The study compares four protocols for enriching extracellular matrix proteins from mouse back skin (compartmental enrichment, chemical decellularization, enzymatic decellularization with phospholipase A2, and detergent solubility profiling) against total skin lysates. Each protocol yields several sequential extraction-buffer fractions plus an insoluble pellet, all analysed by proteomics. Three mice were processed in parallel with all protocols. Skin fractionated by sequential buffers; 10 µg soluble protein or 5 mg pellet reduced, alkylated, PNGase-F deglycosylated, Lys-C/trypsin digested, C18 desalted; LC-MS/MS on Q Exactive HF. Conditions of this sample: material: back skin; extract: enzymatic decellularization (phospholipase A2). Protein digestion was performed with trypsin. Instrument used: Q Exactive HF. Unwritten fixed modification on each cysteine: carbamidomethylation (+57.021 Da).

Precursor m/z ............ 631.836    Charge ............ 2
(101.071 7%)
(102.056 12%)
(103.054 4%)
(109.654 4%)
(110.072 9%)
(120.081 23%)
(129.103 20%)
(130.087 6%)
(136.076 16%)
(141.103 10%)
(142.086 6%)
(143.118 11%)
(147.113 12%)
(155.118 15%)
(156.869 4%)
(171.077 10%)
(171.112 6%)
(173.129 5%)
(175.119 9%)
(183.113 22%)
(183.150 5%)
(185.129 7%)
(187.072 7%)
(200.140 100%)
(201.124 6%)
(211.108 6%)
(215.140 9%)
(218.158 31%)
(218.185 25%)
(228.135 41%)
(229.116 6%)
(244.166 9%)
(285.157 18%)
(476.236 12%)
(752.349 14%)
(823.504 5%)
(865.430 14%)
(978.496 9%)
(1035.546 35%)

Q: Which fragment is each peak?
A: 102.056 = immonium E | 120.081 = immonium F | 129.103 = y1-H2O | 130.087 = y1-NH3 | 143.118 = int(IG-CO) | 147.113 = y1 | 171.112 = int(IG) | 200.140 = a2 | 211.108 = b2-NH3 | 228.135 = b2 | 285.157 = b3 | 476.236 = y4 | 752.349 = y6 | 865.430 = y7 | 1035.546 = y9

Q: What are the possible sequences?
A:
  NIGILFEEAEK | confident, 99%

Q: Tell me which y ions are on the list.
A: y1, y4, y6, y7 and y9.